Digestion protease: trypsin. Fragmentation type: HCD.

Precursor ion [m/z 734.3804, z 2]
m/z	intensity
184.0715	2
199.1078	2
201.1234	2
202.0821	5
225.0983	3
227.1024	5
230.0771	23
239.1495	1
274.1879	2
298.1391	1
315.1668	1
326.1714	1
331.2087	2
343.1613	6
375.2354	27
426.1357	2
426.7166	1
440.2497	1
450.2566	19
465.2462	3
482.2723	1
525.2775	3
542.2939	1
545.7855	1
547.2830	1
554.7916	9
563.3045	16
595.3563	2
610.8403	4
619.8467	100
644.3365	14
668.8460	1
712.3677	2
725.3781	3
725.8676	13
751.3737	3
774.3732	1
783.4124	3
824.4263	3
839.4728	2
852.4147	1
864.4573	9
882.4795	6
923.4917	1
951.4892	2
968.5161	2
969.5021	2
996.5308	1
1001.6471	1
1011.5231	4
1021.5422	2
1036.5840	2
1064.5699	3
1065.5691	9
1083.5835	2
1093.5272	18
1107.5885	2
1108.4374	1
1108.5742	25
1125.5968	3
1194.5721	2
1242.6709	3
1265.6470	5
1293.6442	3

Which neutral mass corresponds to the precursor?
Applying (m/z − 1.00728) × 2 yields 1466.746 Da.

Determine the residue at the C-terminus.
It is arginine (R).

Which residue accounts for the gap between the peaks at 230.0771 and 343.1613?
The residue matching the gap of 113.0842 is leucine or isoleucine (L/I), residue mass 113.0841.

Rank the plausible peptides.
* NDIPEVRPGDTVR (very strong)

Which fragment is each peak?
int PE-CO 199.1078
int TV 201.1234
a2 202.0821
int PE 227.1024
b2 230.0771
y2 274.1879
a3 315.1668
int DIP 326.1714
b3 343.1613
y3 375.2354
y8^2 450.2566
int PEVR 482.2723
y5 547.2830
y10-NH3^2 554.7916
y10^2 563.3045
y11-H2O^2 610.8403
y11^2 619.8467
y6 644.3365
y12-NH3^2 668.8460
parent-H2O^2 725.3781
parent-NH3^2 725.8676
y7-NH3 783.4124
b7 824.4263
y8-NH3 882.4795
y9-NH3 1011.5231
b10 1093.5272
y10-H2O 1107.5885
y10-NH3 1108.5742
y10 1125.5968
b11 1194.5721
a12 1265.6470
b12 1293.6442

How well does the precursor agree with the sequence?
Error in ppm: -1.0 (calculated m/z 734.3812).

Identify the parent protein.
Large ribosomal subunit protein bL19 (rplS, Q8KD91), residues 15 to 27.

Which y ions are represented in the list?
y2, y3, y5, y6, y8, y10 and y11.